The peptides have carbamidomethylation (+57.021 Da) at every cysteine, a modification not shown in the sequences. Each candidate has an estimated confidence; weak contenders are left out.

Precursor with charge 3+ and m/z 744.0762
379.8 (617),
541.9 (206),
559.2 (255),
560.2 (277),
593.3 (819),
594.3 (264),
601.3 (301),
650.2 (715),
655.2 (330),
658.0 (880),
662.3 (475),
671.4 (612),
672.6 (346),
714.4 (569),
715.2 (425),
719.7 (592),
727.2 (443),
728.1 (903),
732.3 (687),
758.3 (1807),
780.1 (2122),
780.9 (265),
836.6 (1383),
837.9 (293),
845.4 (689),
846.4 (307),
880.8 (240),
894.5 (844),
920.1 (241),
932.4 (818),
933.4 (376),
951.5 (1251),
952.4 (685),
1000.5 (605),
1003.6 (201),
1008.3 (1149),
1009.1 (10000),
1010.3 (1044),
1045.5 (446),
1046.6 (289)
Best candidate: TLDNDIM[+15.9949]LIKLSSPVTLNAR (confidence 40%); else TLNN[+0.9840]DIM[+15.9949]LIKLSSPVTLNAR (confidence 5%)
Observed mass: 2229.207 Da
Fragment ions (top candidate):
b5: 559.2
y11^2+: 593.3
y12^2+: 650.2
y14^2+: 780.1
y15^2+: 836.6
b8: 932.4
b8 13C: 933.4
y17^2+: 951.5
y18^2+: 1008.3
b9: 1045.5
b9 13C: 1046.6

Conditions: Source organism: Mus musculus. Sample conditions: material: bone marrow-derived macrophages; extract: antibody immunoprecipitate, in-gel trypsin/LysC digest. The peptides result from digestion with trypsin. The instrument was Q Exactive. MS2 resolution: low (0.5 m/z tolerance).